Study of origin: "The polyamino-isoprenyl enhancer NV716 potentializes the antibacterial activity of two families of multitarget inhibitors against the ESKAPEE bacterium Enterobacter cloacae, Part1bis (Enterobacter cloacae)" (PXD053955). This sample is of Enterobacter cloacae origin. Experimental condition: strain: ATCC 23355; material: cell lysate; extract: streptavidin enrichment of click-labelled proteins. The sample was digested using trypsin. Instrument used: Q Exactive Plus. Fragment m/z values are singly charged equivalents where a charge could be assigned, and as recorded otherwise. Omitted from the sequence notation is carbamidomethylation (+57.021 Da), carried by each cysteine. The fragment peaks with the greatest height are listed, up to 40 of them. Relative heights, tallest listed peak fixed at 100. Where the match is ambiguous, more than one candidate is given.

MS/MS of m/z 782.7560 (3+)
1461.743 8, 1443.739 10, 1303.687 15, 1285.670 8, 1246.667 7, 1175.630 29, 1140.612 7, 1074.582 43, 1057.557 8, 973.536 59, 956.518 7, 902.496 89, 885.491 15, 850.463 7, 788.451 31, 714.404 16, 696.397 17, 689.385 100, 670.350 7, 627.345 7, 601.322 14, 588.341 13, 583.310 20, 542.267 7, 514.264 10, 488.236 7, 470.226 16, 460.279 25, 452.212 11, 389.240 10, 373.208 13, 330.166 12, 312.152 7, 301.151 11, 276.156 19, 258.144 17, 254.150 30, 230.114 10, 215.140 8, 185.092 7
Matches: unassigned